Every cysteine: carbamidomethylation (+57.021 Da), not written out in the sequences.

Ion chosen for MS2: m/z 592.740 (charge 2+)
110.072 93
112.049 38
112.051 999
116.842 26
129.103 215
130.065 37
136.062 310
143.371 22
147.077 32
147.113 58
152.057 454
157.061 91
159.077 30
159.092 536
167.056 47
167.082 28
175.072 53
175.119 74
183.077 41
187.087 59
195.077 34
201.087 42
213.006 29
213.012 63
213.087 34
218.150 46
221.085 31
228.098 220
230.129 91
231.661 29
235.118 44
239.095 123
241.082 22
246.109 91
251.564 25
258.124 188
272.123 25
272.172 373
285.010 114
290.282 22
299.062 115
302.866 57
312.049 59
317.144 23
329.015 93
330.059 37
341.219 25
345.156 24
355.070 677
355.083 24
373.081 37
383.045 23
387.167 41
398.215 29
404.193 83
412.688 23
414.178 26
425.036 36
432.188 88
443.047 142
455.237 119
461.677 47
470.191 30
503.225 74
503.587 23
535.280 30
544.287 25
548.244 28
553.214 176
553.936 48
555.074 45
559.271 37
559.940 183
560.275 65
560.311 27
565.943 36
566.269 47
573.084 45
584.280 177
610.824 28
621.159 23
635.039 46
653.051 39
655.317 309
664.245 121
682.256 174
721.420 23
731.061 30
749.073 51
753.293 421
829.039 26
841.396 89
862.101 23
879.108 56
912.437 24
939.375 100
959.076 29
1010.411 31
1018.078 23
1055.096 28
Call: SSAWAEGGS[+79.9663]PR [almost certain]
Elemental formula: C46H70N15O20P | Calculated mass: 1183.4659 Da | Explained intensity: 38% | From protein: Junction-mediating and -regulatory protein (JMY, Q8N9B5) | Residues: 107-117 | Precursor neutral mass: 1183.465 Da | Residues whose order the peaks leave open: G7-S9
Ions assigned:
147.077: a2
157.061: b2-H2O
159.092: Imm-W
175.072: b2
175.119: y1
228.098: b3-H2O
246.109: b3
272.172: y2
345.156: int. SAW
387.167: int. WAE
398.215: y4-H3PO4
404.193: a4
414.178: b4-H2O
432.188: b4
455.237: y5-H3PO4
461.677: y8-NH3(2+)
470.191: y8(2+)
503.225: b5
553.214: y5
584.280: y6-H3PO4
655.317: y7-H3PO4
664.245: y6-H2O
682.256: y6
753.293: y7
841.396: y8-H3PO4
912.437: y9-H3PO4
939.375: y8
1010.411: y9

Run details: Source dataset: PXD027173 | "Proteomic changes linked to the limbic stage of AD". The sample was taken from Homo sapiens. Proteolysis: trypsin. Tandem mass spectra were obtained on Q Exactive HF by means of HCD fragmentation.